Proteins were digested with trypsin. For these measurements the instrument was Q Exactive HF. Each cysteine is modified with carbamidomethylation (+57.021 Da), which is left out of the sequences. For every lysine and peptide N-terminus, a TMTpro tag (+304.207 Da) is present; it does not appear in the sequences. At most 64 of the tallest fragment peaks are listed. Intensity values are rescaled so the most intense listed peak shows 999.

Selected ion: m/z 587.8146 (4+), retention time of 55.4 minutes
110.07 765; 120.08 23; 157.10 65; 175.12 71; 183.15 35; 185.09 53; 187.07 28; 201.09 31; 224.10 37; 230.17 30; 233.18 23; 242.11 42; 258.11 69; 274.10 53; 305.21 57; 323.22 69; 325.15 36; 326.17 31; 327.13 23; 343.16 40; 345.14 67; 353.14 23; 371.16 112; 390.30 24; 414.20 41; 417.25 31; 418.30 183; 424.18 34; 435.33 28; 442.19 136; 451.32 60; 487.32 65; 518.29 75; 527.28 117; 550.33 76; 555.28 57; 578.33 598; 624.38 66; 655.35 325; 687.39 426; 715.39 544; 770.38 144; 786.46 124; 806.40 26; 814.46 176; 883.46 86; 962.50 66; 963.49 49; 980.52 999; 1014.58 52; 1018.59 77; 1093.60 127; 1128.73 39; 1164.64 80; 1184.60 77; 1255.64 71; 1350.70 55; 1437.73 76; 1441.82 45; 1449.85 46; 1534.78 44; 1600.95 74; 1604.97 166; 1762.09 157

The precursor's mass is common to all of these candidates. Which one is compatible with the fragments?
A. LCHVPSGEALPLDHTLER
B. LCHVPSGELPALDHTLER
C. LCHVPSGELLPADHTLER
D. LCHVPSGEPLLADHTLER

The answer is A. Looking at matched b and y ions, we get 18 for A, 15 for B, 14 for C and 14 for D.

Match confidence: 99%
Ions assigned: immonium H 110.07, internal PS-CO 157.10, y1 175.12, internal PS 185.09, internal GE 187.07, internal EA 201.09, internal PSG-H2O 224.10, internal PSG 242.11, internal GEA 258.11, internal SGE 274.10, cleaved tag 305.21, internal PLD 326.17, internal SGEA 345.14, internal PSGE 371.16, a1 390.30, y3 417.25, b1 418.30, internal PSGEA 442.19, y4 518.29, a2 550.33, internal PSGEAL 555.28, b2 578.33, y5 655.35, a3 687.39, b3 715.39, y6 770.38, a4 786.46, b4 814.46, y7 883.46, y8-H2O 962.50, y8-NH3 963.49, y8 980.52, y9 1093.60, y10 1164.64, b8 1184.60, b9 1255.64, y12 1350.70, y13 1437.73, y14 1534.78